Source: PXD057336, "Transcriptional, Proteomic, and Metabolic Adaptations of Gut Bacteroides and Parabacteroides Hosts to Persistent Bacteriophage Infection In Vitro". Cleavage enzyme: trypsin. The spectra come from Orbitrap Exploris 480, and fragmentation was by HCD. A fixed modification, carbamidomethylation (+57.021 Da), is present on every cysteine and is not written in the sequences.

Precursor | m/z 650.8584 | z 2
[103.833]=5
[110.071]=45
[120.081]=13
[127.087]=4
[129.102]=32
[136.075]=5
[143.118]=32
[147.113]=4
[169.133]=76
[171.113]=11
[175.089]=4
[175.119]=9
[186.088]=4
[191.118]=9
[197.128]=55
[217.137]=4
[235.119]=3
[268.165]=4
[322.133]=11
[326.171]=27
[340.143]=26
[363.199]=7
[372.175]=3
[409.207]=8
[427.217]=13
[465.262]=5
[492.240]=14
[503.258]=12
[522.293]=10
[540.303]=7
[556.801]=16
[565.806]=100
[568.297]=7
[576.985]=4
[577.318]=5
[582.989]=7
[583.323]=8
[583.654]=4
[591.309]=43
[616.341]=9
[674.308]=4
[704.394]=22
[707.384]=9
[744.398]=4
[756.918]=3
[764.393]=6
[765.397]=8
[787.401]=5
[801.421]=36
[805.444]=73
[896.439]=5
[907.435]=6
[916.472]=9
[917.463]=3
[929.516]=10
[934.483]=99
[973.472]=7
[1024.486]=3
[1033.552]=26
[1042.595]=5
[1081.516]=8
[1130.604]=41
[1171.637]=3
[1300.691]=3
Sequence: AVPVETIVETSR
Est. probability: 0.99
Alternatives: none
Modified residues: none; Matched intensity: 65%; Backbone bonds with an ion: 9 of 11; Source protein: OmpA family protein (DWX27_07550, A0A3E4KW00); Location: 257-268; Precursor neutral mass: 1299.702 Da; Residues whose order the peaks leave open: A1-V2, T10-S11
Fragment ions: 175.12 y(1) +R, 363.20 y(3) +TS, 492.24 y(4) +E, 591.31 y(5) +V, 704.39 y(6) +I, 805.44 y(7) +T, 934.48 y(8) +E, 1033.55 y(9) +V, 1130.60 y(10) +P, 565.81 y(10)(2+), 171.11 b(2) +AV, 268.17 b(3) +P, 916.47 y(8)-H2O, 917.46 y(8)-NH3, 556.80 y(10)-H2O(2+), 143.12 a(2), 169.13 int VP-CO, 197.13 int VP, 326.17 int PVE, 427.22 int PVET, 540.30 int PVETI
Likely also present: AMHPVLEELKGQIGEAAR, charge 3, m/z 650.34; its peaks: 340.14 b(3), 503.26 y(5), 616.34 y(6), 744.40 y(7), 801.42 y(8), 907.44 b(8), 929.52 y(9), 1042.60 y(10), 1171.64 y(11), 1300.69 y(12)